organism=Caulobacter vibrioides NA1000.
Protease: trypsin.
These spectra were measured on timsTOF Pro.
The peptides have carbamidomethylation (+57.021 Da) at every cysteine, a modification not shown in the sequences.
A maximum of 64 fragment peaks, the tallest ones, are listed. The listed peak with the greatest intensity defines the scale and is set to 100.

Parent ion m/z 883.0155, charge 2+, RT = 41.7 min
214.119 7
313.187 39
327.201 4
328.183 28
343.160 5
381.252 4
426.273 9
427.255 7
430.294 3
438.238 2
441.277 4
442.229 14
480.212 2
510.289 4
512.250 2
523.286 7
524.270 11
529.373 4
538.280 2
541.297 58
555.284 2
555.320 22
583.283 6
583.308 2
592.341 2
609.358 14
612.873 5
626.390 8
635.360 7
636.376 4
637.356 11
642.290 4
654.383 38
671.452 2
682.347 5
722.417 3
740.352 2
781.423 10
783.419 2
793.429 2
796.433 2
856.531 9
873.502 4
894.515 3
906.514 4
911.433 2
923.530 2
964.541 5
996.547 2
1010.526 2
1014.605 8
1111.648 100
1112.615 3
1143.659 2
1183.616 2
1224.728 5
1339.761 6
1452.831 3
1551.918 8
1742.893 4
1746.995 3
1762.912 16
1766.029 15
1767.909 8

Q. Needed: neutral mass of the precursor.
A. 1764.016 Da = 2 × (m/z − 1.00728).

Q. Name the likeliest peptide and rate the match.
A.
1. NVVIDLPGTGQAAVVLAK: secure

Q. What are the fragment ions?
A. 529.37 -> y5 | 671.45 -> y7 | 856.53 -> y9 | 1014.61 -> y11 | 1111.65 -> y12 | 1224.73 -> y13 | 612.87 -> y13++ | 1339.76 -> y14 | 1452.83 -> y15 | 1551.92 -> y16 | 214.12 -> b2 | 313.19 -> b3 | 426.27 -> b4 | 541.30 -> b5 | 654.38 -> b6 | 523.29 -> b5-H2O | 524.27 -> b5-NH3 | 636.38 -> b6-H2O | 637.36 -> b6-NH3 | 626.39 -> a6 | 427.26 -> internal VVID | 512.25 -> internal PGTGQA

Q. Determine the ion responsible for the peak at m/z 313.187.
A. Ion b3 is the peak at m/z 313.187: the first 3 residues (NVV), charge 1+.

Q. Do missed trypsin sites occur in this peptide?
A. Count: 0.